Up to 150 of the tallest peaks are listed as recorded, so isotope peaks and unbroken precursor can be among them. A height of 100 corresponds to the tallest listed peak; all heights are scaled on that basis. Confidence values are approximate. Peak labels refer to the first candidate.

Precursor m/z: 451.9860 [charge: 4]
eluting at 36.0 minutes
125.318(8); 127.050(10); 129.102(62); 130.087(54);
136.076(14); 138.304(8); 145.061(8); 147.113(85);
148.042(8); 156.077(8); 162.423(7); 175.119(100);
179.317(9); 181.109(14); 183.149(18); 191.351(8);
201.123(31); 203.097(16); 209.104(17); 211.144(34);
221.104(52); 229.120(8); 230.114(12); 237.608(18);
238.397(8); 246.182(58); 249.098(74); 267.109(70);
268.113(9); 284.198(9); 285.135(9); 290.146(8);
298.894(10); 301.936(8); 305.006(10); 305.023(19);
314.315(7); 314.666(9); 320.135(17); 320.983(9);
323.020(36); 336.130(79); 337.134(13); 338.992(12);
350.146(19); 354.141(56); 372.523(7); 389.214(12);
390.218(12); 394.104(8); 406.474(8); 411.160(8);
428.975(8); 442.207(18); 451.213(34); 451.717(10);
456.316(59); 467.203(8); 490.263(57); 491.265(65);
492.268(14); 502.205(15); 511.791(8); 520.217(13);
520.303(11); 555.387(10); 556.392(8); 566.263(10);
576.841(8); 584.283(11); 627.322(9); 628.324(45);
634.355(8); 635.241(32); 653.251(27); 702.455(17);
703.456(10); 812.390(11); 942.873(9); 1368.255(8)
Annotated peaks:
147.113  y1
246.182  y2
456.316  y4
555.387  y5
702.455  y6
520.303  y9++
576.841  y10++
634.355  y11++
267.109  b2
354.141  b3
653.251  b6
129.102  y1-H2O
130.087  y1-NH3
511.791  y9-NH3++
249.098  b2-H2O
336.130  b3-H2O
520.217  b5-H2O
635.241  b6-H2O
181.109  internal AH-CO
183.149  internal PL-CO
201.123  internal DL-CO
209.104  internal AH
211.144  internal PL
229.120  internal DL
285.135  internal HF
268.113  b2 iso1
337.134  b3-H2O iso1
703.456  y6 iso1
Best candidate: EHSPSDLEAHFVPLVK [99%]
Modifications: none
Molecular formula: C82H125N21O25
Precursor mass error: -0.4 ppm
Share of listed intensity explained: 51%
Cleavages seen: 10 of 15
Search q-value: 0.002
Protein's organism: Mus musculus
Cleavage: one end was not made by the enzyme

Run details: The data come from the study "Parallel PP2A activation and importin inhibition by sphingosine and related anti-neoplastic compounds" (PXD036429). Sample origin: Mus musculus. Recorded for this sample: material: recombinant PPP2R1A protein; treatment: 893-diazirine UV crosslinking; dose: 10 µM probe. Protease: trypsin. MS/MS on Q Exactive HF, fragmentation by HCD.